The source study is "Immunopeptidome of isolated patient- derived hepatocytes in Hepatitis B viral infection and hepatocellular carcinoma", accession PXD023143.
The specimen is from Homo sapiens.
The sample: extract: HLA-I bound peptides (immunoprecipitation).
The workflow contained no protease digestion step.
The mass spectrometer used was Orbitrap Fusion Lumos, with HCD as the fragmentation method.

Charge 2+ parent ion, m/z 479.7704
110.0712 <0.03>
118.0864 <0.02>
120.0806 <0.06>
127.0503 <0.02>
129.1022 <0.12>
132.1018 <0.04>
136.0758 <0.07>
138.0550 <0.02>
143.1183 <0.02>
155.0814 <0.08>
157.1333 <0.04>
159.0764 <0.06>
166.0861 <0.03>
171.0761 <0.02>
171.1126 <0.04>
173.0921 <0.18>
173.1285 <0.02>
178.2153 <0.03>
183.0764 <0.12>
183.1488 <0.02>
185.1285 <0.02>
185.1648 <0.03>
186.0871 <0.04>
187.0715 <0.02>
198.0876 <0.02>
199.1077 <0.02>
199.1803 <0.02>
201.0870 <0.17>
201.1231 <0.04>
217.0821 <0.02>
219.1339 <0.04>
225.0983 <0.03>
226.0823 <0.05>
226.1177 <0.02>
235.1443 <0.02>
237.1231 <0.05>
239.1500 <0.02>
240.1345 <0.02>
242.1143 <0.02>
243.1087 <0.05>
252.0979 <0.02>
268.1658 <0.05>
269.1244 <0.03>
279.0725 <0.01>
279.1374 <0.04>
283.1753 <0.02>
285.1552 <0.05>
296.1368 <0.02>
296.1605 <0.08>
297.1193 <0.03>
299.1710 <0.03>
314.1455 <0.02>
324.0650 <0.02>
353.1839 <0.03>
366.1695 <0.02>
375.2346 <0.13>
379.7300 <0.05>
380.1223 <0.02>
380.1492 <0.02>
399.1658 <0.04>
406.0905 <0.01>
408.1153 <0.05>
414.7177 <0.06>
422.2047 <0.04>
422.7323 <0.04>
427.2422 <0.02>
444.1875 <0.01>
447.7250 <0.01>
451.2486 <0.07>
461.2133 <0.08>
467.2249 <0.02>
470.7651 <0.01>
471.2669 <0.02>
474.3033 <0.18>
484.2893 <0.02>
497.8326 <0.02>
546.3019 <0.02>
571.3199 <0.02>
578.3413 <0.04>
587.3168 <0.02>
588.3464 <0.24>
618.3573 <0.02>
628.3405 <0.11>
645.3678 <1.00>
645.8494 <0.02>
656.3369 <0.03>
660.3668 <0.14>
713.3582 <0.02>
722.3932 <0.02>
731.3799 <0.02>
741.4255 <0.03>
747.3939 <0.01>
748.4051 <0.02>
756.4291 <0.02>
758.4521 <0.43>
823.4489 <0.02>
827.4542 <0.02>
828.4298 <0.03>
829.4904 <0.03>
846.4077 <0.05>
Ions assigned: 118.0864 [y1] | 219.1339 [y2] | 375.2346 [y3] | 474.3033 [y4] | 588.3464 [y5] | 645.3678 [y6] | 758.4521 [y7] | 379.7300 [y7++] | 829.4904 [y8] | 201.0870 [b2] | 201.1231 [y2-H2O] | 571.3199 [y5-NH3] | 628.3405 [y6-NH3] | 741.4255 [y7-NH3] | 183.0764 [b2-H2O] | 296.1605 [b3-H2O] | 353.1839 [b4-H2O] | 467.2249 [b5-H2O] | 722.3932 [b7-H2O] | 823.4489 [b8-H2O] | 173.0921 [a2] | 470.7651 [precursor-H2O++] | 143.1183 [internal LG-CO] | 157.1333 [internal AL-CO] | 171.1126 [internal LG] | 185.1285 [internal AL] | 285.1552 [internal LGN] | 427.2422 [internal GNVR] | 471.2669 [internal NVRT]
Putative IDs:
1. EALGNVRTV (confidence 99%)
Modifications: none; Chemical formula: C40H71N13O14; Monoisotopic mass: 957.5243 Da; Backbone bonds with an ion: 8 of 8; Protein: Mitochondrial potassium channel ATP-binding subunit (ABCB8, Q9NUT2); Taxon: Homo sapiens; Neutral mass: 957.526 Da